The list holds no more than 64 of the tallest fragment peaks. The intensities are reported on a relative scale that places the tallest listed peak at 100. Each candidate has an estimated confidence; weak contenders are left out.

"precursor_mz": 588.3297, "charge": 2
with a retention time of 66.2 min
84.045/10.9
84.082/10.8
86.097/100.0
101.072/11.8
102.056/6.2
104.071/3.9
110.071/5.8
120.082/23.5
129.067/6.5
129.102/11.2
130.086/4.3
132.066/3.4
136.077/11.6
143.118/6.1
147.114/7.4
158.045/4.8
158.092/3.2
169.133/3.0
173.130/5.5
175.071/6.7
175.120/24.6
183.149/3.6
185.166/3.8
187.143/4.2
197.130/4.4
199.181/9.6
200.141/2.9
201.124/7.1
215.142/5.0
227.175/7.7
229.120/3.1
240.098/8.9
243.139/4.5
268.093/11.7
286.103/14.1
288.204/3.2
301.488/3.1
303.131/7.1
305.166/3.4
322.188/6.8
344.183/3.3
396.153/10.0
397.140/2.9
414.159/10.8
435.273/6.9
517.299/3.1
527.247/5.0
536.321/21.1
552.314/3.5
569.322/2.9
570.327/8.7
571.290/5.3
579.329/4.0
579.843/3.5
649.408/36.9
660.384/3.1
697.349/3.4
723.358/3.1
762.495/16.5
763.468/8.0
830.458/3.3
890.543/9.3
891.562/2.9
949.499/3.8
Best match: [Formyl]-EQQILTLFR (85%)
Modifications: formylation on the N-terminus | Calculated mass: 1174.6346 Da | Mass error: +8.7 ppm | Protein match: Endoribonuclease LACTB2 (LACTB2, Q53H82) | Residues: 221-229 | Organism: Homo sapiens | Residues whose order the peaks leave open: none
Interpreted peaks:
- imm(E-18), 84.045
- imm(L/I), 86.097
- imm(Q), 101.072
- imm(E), 102.056
- imm(F), 120.082
- b_1, 158.045
- y_1-17, 158.092
- y_1, 175.120
- LT-28 internal, 187.143
- LT-18 internal, 197.130
- IL-28 internal, 199.181
- LT internal, 215.142
- IL internal, 227.175
- b_2-18, 268.093
- b_2, 286.103
- y_2-17, 305.166
- y_2, 322.188
- b_3-18, 396.153
- b_3-17, 397.140
- b_3, 414.159
- y_3, 435.273
- b_4, 527.247
- y_4, 536.321
- parent-18^2+, 579.329
- y_5, 649.408
- b_6-18, 723.358
- y_6, 762.495
- y_7, 890.543

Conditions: The sample derives from Homo sapiens. Conditions of this sample: material: kidney biopsy, formalin-fixed paraffin-embedded; clinical group: focal segmental glomerulosclerosis (children). The digestion used trypsin. These are HCD spectra acquired on Q Exactive HF.